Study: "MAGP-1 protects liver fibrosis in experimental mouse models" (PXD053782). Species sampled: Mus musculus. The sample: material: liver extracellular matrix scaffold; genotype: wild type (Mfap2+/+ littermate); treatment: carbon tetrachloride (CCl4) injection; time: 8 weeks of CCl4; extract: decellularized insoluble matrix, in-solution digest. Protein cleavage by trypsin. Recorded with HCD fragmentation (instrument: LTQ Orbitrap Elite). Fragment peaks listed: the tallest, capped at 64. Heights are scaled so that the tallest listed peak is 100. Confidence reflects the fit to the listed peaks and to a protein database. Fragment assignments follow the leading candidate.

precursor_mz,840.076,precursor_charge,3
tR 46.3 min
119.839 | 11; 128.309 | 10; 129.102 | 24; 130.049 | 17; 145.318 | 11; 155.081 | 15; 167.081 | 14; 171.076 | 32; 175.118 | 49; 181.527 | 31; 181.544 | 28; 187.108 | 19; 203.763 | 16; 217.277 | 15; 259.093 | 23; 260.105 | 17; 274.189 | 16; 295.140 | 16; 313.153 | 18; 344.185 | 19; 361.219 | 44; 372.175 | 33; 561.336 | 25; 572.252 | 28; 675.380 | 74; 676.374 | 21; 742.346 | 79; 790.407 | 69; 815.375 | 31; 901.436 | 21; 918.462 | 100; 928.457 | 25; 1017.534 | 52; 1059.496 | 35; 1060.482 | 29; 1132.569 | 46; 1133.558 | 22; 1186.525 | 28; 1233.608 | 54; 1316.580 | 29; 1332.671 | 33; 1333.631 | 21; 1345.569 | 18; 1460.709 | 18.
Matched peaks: y1 +R (175.118), y2 +V (274.189), y3 +S (361.219), y5 +SI (561.336), y6 +N (675.380), y7 +D (790.407), y8 +Q (918.462), y9 +V (1017.534), y10 +D (1132.569), y11 +T (1233.608), y12 +V (1332.671), y13 +Q (1460.709), b1 +[Formyl]-T (130.049), b2 +E (259.093), b3 +I (372.175), b10 (1186.525), y8-NH3 (901.436), b13-H2O++ (742.346), a3 (344.185), internal SV (187.108), internal QM (260.105), internal PSQ-H2O (295.140), internal PSQ (313.153), internal PSQMQ (572.252)
Peptide call: [Formyl]-TEIDKPSQMQVTDVQDNSISVR
Certainty: likely, 75%
Not ruled out: T[Formyl]EIDKPSQMQVTDVQDNSISVR, unlikely, 10%
Localization is not certain.
Taxon: Mus musculus
Measured neutral mass: 2517.206 Da